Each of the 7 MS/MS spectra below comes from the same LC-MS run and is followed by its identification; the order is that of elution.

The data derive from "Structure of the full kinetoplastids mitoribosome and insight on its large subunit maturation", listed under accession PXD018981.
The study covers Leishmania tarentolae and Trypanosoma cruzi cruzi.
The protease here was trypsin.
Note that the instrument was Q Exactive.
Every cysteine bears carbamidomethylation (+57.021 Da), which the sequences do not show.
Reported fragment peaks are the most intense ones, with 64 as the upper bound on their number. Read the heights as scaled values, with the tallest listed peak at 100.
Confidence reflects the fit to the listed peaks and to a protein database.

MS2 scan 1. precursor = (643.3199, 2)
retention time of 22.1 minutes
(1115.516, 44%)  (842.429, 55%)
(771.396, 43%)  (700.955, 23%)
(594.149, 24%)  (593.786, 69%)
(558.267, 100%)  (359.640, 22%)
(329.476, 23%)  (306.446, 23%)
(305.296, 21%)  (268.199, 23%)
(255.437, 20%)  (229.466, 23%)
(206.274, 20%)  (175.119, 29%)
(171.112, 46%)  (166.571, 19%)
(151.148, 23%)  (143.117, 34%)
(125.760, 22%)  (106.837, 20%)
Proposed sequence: VASGEAKAEHMR
Posterior probability: 0.90
Elemental formula: C52H88N18O18S
Bonds covered: 5 of 11
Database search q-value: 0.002
Residues the ladder does not order: S3-E5, K7-M11
Explained peaks:
- 143.12: a2
- 171.11: b2
- 175.12: y1
- 558.27: y10++
- 593.79: y11++
- 771.40: y6
- 842.43: y7
- 1115.52: y10

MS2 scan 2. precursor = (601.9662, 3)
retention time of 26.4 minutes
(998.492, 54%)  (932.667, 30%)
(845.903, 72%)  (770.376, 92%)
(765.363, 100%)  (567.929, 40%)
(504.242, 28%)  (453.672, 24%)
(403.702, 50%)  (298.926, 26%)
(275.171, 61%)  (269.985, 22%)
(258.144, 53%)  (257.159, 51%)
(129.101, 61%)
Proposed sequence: INQREEIDSSKNDQK
Posterior probability: 0.90
Elemental formula: C72H122N24O30
Bonds covered: 5 of 14
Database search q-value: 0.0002
Residues the ladder does not order: N2-E6, I7-D8, S9-K11, N12-D13, Q14-K15
Explained peaks:
- 129.10: y1-H2O
- 257.16: y2-H2O
- 258.14: y2-NH3
- 275.17: y2
- 403.70: y7++
- 504.24: y4
- 765.36: b13++
- 770.38: b6
- 845.90: y14++
- 998.49: b8

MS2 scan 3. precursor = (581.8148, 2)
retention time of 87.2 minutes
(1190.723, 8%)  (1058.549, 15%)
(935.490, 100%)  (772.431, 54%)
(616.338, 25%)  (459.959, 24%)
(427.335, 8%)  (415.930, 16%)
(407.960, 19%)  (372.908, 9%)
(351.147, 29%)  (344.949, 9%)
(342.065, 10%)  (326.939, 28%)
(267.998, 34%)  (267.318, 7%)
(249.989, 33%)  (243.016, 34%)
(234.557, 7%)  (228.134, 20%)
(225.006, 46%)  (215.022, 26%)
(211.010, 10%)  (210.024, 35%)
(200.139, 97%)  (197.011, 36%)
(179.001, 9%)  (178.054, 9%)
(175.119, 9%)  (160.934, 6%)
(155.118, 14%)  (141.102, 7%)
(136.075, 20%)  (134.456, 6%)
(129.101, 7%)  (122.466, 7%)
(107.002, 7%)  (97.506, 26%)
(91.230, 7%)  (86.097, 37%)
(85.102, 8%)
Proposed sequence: NIYGVENVVR
Posterior probability: 0.90
Elemental formula: C51H83N15O16
Bonds covered: 4 of 9
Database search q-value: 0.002
Residues the ladder does not order: N1-I2, G4-V5, E6-V9
Explained peaks:
- 86.10: immonium L/I
- 136.08: immonium Y
- 175.12: y1
- 200.14: a2
- 228.13: b2
- 616.34: y5
- 772.43: y7
- 935.49: y8

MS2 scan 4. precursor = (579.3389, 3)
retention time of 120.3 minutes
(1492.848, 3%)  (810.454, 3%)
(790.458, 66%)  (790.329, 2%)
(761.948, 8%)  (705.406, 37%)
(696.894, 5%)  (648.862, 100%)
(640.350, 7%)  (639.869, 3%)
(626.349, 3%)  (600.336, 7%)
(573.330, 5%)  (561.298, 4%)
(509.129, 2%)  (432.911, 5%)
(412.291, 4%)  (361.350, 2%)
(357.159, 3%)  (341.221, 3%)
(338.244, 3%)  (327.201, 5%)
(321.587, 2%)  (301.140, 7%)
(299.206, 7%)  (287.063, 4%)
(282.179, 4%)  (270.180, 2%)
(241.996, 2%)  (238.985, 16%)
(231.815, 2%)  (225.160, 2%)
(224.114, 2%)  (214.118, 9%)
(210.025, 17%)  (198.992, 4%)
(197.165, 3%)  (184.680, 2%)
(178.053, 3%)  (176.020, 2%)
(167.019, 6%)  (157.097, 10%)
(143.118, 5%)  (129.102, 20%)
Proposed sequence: GVGLLPMQLALSRQPR
Posterior probability: 0.90
Elemental formula: C76H134N24O20S
Bonds covered: 5 of 15
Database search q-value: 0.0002
Residues the ladder does not order: G1-V2, M7-R16
Explained peaks:
- 129.10: a2
- 157.10: b2
- 214.12: b3
- 270.18: VGL internal
- 299.21: a4
- 327.20: b4
- 357.16: PMQ internal
- 573.33: parent-H2O+++
- 600.34: y10++
- 640.35: y11-NH3++
- 648.86: y11++
- 696.89: y12-NH3++
- 705.41: y12++
- 761.95: y13++
- 790.46: y14++
- 810.45: y7-NH3

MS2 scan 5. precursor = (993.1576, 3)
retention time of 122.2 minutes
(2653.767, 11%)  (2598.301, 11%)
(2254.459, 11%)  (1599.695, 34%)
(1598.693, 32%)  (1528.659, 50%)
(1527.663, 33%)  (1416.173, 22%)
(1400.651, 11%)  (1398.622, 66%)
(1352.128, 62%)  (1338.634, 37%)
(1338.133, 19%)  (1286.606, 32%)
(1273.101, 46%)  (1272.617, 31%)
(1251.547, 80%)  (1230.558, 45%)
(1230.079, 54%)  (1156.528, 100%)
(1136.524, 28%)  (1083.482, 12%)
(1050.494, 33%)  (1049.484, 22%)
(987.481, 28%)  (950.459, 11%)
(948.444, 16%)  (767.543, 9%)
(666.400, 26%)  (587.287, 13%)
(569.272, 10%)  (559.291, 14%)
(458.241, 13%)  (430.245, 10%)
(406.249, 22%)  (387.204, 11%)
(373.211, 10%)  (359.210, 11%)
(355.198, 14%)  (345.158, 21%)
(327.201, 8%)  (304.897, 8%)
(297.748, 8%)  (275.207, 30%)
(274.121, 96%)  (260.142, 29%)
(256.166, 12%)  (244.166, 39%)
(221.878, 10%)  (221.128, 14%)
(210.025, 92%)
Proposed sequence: TFTGYPMREMRPGYGQNLPDFIMKK
Posterior probability: 0.90
Elemental formula: C134H205N35O36S3
Bonds covered: 6 of 24
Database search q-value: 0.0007
Residues the ladder does not order: T1-E9, M10-L18, P19-D20, F21-I22
Explained peaks:
- 221.13: a2
- 275.21: y2
- 406.25: y3
- 666.40: y5
- 987.48: parent-NH3+++
- 1050.49: b18++
- 1083.48: b9
- 1156.53: b20++
- 1286.61: b22++
- 1352.13: b23++
- 1416.17: b24++

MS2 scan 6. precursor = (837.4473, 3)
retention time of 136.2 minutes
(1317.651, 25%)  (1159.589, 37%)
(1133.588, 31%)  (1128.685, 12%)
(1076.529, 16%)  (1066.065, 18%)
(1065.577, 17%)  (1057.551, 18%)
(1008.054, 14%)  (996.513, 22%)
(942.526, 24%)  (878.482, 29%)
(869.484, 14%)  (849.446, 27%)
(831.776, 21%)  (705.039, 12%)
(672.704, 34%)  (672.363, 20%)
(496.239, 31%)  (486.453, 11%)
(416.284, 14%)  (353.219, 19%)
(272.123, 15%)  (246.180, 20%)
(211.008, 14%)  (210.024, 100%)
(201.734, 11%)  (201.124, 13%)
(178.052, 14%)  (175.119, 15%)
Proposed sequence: (pyro)-QLGVDMKELDQAALSIRQDGLVK
Posterior probability: 0.90
Elemental formula: C108H184N30O36S
Bonds covered: 8 of 22
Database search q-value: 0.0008
Residues the ladder does not order: Q1-V4, E8-A13, L14-D19, V22-K23
Explained peaks:
- 246.18: y2
- 272.12: GVD internal
- 416.28: y4
- 496.24: b5
- 831.78: parent-NH3+++
- 869.48: y16-H2O++
- 878.48: y16++
- 942.53: y17++
- 1008.05: y18++
- 1065.58: y19++
- 1076.53: b20++
- 1128.69: y10

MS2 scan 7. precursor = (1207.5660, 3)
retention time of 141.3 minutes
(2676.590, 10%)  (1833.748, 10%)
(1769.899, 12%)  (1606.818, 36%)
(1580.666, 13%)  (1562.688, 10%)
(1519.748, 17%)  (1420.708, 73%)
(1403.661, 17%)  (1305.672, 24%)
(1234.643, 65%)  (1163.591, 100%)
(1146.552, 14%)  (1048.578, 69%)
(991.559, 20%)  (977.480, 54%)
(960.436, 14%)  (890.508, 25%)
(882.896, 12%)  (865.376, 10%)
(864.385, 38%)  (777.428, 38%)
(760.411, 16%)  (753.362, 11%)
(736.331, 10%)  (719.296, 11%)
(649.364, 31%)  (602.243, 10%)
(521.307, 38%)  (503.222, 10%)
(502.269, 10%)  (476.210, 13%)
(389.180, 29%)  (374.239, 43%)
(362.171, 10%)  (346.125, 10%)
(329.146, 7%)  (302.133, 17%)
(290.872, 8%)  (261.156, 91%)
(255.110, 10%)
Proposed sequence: FVDNPYQLWTDEANASYSVDAADGTIQQFIGGK
Posterior probability: 0.99
Elemental formula: C162H234N40O55
Bonds covered: 20 of 32
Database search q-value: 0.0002
Residues the ladder does not order: F1-D3, P5-Y6, W9-S16, G31-K33
Explained peaks:
- 261.16: y3
- 302.13: SVD internal
- 329.15: VDN internal
- 346.13: TDE internal
- 362.17: b3
- 374.24: y4
- 389.18: PYQ internal
- 476.21: b4
- 502.27: PYQL internal
- 503.22: NPYQ internal
- 521.31: y5
- 649.36: y6
- 719.30: b6-NH3
- 736.33: b6
- 760.41: y7-NH3
- 777.43: y7
- 864.39: b7
- 890.51: y8
- 960.44: b8-NH3
- 977.48: b8
- 991.56: y9
- 1048.58: y10
- 1163.59: y11
- 1234.64: y12
- 1305.67: y13
- 1403.66: y14-NH3
- 1420.71: y14
- 1519.75: y15
- 1562.69: b13-NH3
- 1606.82: y16
- 1769.90: y17